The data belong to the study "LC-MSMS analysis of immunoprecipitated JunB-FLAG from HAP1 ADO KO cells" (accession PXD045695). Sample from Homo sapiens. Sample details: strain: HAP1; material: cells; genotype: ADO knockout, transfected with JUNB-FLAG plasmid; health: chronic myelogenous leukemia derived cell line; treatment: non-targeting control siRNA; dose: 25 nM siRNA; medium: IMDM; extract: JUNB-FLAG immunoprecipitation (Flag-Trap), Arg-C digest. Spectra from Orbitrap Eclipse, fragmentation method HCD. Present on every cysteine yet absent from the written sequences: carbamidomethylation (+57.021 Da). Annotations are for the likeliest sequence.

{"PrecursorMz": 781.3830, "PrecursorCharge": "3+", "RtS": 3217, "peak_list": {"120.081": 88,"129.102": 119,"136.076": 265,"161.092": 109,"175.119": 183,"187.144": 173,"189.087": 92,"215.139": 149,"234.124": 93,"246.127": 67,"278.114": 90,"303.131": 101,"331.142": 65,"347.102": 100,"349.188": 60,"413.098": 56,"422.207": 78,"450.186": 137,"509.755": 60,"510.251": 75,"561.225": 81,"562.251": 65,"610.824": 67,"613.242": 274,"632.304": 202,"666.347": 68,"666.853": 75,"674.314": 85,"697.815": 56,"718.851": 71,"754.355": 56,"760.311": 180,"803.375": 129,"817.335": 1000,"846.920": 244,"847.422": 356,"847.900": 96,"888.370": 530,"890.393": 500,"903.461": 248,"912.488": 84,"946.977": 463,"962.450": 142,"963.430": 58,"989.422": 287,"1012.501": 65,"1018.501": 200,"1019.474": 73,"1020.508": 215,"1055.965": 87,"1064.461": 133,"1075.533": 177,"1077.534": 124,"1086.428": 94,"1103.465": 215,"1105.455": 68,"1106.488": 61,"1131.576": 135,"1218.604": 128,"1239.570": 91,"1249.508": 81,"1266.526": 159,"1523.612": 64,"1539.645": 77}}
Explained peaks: 175.12 y1 +R; 349.19 y3 +SS; 632.30 y6 +PGE; 803.38 y8 +GN; 890.39 y9 +S; 1018.50 y10 +K; 509.76 y10^2; 1131.58 y11 +I; 1218.60 y12 +S; 666.35 y13^2 +L; 846.92 y16^2 +MTE; 903.46 y17^2 +L; 946.98 y18^2 +S; 1020.51 y19^2 +F; 1077.53 y20^2 +N; 189.09 b2 +TS; 303.13 b3 +N; 847.42 b16-NH3^2; 161.09 a2; 120.08 imm. F; 510.25 y10^2 iso1; 666.85 y13^2 iso1
Candidate sequences: {"TSNFSLMTELSIKSGNPGESSR": "very high"}
Cleavages seen: 14 of 21 | Protein match: Target of rapamycin complex subunit LST8 (MLST8, Q9BVC4) | Protein positions: 249-270
Further peaks fit a co-eluting peptide: LTGECLKCIYNTAGFYCDR [z=3] - 215.14 b2; 613.24 y4; 760.31 y5; 817.34 y6; 888.37 y7; 962.45 b8; 989.42 y8; 1075.53 b9; 1103.47 y9; 1266.53 y10; 1539.65 y12